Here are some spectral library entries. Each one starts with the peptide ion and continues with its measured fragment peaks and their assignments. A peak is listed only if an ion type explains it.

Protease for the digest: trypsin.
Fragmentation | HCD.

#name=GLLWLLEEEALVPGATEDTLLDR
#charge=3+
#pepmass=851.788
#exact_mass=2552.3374
# m/z  Int.  label
127.086  3.8  PG-28 internal
143.118  5.4  a2
155.082  15.8  PG internal
159.092  8.9  immonium W
171.113  6.0  b2
175.119  16.4  y1
226.118  11.3  PGA internal
284.197  8.4  b3
290.146  3.8  y2
300.170  4.3  LW internal
470.275  7.8  b4
555.367  4.2  a5
583.361  8.8  b5
585.294  7.6  y11-18^2+
594.299  70.4  y11^2+
617.361  15.0  y5
696.445  6.2  b6
732.389  12.2  y6
825.489  4.2  b7
861.430  11.2  y7
954.530  5.5  b8
962.479  18.3  y8
1033.513  8.8  y9
1083.572  9.4  b9
1090.539  25.5  y10
1154.610  16.9  b10
1169.581  7.3  y11-18
1187.591  100.0  y11
1267.699  3.7  b11
ID confidence: very strong

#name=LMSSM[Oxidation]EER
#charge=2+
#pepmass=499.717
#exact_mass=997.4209
# m/z  Int.  label
158.093  4.3  y1-17
175.119  22.8  y1
217.137  87.3  a2
219.080  3.4  MS internal
245.132  14.2  b2
304.162  10.6  y2
433.204  5.4  y3
580.242  5.5  y4
603.273  9.5  y5-64
667.273  13.6  y5
690.306  100.0  y6-64
736.291  4.9  y6-18
754.305  98.4  y6
821.347  26.0  y7-64
867.336  4.3  y7-18
885.345  25.6  y7
ID confidence: very strong

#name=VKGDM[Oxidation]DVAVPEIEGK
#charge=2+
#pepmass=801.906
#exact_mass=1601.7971
# m/z  Int.  label
129.102  100.0  y1-18
130.087  6.6  y1-17
147.113  12.3  y1
186.124  6.9  y2-18
204.134  37.0  y2
227.103  11.3  PE internal
228.171  14.4  b2
315.166  16.6  y3-18
333.177  19.2  y3
340.189  6.5  PEI internal
400.220  7.1  b4
446.262  14.9  y4
469.230  10.3  PEIE internal
654.349  6.1  y6-18
662.282  7.1  b6
672.357  93.6  y6
697.353  4.2  b7-64
720.376  6.0  y14-64^2+
752.373  13.3  y14^2+
761.348  8.0  b7
768.392  7.5  b8-64
769.908  16.2  p-64^2+
771.427  12.7  y7
832.389  16.3  b8
842.463  18.1  y8
867.458  14.4  b9-64
903.459  5.8  a9
931.456  34.8  b9
941.531  7.9  y9
1056.557  4.8  y10
1157.553  8.2  b11
1311.646  9.1  y13-64
1375.643  13.5  y13
ID confidence: very strong